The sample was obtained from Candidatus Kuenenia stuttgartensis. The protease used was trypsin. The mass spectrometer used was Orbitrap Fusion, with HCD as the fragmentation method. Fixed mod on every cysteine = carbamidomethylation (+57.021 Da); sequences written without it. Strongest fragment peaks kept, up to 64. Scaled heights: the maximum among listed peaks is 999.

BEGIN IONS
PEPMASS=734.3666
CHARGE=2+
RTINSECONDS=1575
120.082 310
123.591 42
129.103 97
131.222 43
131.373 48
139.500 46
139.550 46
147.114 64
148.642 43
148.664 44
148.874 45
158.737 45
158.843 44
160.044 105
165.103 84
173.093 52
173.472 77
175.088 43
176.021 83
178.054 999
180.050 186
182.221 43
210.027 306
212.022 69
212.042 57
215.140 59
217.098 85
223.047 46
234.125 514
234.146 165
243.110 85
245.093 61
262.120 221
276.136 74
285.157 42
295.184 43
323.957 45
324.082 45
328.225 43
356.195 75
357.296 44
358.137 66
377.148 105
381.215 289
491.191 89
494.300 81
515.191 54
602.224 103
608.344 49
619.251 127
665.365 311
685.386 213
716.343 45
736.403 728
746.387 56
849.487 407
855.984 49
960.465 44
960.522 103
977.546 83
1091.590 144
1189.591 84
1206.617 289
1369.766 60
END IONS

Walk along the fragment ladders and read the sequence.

The precursor ion at m/z 734.3666 carries charge 2+, so its neutral mass is 1466.719 Da.

Reading the y ions from the C-terminus, with water plus a proton (19.018) as the start:
y1 147.114: +128.096 = K
y2 234.146: +87.032 = S
y3 381.215: +147.069 = F
y4 494.300: +113.085 = L/I
y5 608.344: +114.044 = N
y6 665.365: +57.021 = G
y7 736.403: +71.038 = A
y8 849.487: +113.084 = L/I
y9 977.546: +128.059 = Q
y10 1091.590: +114.044 = N
y11 1206.617: +115.027 = D
Step from the final y ion to the whole peptide (MH+): 261.11 = possibly F + N (order not shown)

b series, reading in from the N-terminus, initial value a proton (1.007):
b2 262.120: +261.113 = possibly F + N (order not shown)
b3 377.148: +115.028 = D
b4 491.191: +114.043 = N
b5 619.251: +128.060 = Q

From these steps alone: [261.113]DNQLAGNLFSK. Mass does not tell L from I, so L stands for either.

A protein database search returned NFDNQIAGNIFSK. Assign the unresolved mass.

261.113 Da is NF, whose residues add up to 261.111.
The whole peptide comes to 1466.715 Da, against 1466.719 measured.

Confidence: 0.99
Peaks accounted for: 120.082 imm(F), 129.103 y1-H2O, 147.114 y1, 234.125 a2, 234.146 y2, 243.110 internal NQ, 245.093 b2-NH3, 262.120 b2, 285.157 internal GNI, 356.195 internal NQI, 358.137 internal DNQ, 377.148 b3, 381.215 y3, 491.191 b4, 494.300 y4, 602.224 b5-NH3, 608.344 y5, 619.251 b5, 665.365 y6, 736.403 y7, 849.487 y8, 960.522 y9-NH3, 977.546 y9, 1091.590 y10, 1189.591 y11-NH3, 1206.617 y11